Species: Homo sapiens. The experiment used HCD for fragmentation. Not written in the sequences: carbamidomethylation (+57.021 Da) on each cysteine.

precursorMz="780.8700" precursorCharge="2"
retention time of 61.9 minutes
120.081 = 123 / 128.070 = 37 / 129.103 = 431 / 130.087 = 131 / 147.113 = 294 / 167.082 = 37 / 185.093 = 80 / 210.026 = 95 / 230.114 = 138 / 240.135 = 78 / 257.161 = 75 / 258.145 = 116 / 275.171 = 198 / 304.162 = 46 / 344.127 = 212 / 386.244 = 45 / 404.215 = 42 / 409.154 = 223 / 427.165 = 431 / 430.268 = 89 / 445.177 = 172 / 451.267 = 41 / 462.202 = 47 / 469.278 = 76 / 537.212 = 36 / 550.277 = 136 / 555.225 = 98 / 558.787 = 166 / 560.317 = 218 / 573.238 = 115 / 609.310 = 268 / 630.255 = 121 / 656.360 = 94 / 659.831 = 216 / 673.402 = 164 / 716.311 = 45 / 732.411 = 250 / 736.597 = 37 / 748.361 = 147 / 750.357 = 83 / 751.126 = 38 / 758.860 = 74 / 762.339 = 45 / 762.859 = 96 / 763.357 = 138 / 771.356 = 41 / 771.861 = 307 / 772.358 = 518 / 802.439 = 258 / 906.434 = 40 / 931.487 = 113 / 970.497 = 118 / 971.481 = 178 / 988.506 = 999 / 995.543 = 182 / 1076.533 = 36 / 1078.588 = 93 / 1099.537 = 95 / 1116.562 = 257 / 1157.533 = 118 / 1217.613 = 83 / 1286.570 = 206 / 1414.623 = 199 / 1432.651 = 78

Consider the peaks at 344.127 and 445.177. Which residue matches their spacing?
That is a gap of 101.050, so it matches threonine (T) (residue mass 101.048).

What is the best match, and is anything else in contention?
(pyro)-QMTTQGEELREQK (confident, 99%)

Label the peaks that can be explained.
988.506 → y8
772.358 → precursor-17^2+
427.165 → b4-18
129.103 → y1-18
771.861 → precursor-18^2+
147.113 → y1
609.310 → y10^2+
802.439 → y6
1116.562 → y9
560.317 → y4
659.831 → y11^2+
344.127 → b3
1286.570 → b11
1414.623 → b12
275.171 → y2
971.481 → y8-17
445.177 → b4
558.787 → y9^2+
673.402 → y5
230.114 → int. TQ
550.277 → y9-17^2+
130.087 → y1-17
630.255 → b6
1157.533 → b10
970.497 → y8-18
258.145 → y2-17
573.238 → b5
931.487 → y7
555.225 → b5-18
1099.537 → y9-17
1217.613 → y10
257.161 → y2-18
462.202 → int. MTTQ
404.215 → y3

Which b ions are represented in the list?
b3, b4, b5, b6, b10, b11 and b12.

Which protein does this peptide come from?
Golgin subfamily A member 4 (GOLGA4, Q13439), residues 393 to 405.

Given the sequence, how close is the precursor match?
Using the theoretical m/z of 780.8698, one obtains an error of +0.3 ppm.

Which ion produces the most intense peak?
Ion: y8. m/z: 988.506. Corresponds to the last 8 residues (GEELREQK), charge 1+.